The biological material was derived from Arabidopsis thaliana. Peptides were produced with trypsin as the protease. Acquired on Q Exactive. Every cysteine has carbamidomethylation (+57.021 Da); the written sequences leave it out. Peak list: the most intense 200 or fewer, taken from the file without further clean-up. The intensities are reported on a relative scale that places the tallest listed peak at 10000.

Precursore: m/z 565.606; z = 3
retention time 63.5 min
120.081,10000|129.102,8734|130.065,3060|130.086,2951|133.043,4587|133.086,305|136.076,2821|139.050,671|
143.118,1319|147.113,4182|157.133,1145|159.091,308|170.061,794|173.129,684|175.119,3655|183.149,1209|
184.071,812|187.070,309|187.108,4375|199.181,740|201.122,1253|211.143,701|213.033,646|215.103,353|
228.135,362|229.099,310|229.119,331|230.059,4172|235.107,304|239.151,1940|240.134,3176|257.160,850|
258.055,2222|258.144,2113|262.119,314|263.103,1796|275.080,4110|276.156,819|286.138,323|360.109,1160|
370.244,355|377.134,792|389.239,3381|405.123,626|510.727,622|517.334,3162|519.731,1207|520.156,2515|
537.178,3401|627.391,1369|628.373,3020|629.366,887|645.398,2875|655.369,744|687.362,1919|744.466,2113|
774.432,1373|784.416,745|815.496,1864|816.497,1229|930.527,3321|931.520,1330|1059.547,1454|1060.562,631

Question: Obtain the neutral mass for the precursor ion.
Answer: M = (m/z − 1.00728) × 3 = 1693.796 Da.

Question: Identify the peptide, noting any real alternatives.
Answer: CNFDVEDAVQKLEK (99%)

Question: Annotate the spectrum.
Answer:
147.113 → y1
276.156 → y2
389.239 → y3
517.334 → y4
645.398 → y5
744.466 → y6
815.496 → y7
930.527 → y8
275.080 → b2
537.178 → b4
129.102 → y1-H2O
130.086 → y1-NH3
258.144 → y2-H2O
628.373 → y5-NH3
258.055 → b2-NH3
405.123 → b3-NH3
520.156 → b4-NH3
133.043 → a1
187.070 → int. DA
187.108 → int. DV-CO
201.122 → int. VE-CO
215.103 → int. DV
228.135 → int. VQ
229.119 → int. VE
235.107 → int. FD-CO
257.160 → int. QK
262.119 → int. NF
263.103 → int. FD
286.138 → int. DAV
370.244 → int. QKL
120.081 → immonium F
816.497 → y7 M+1

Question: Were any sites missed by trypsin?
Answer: Missed after K11; count 1.

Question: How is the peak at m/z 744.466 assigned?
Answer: At m/z 744.466 the ion is y6, which denotes the last 6 residues (VQKLEK), charge 1+.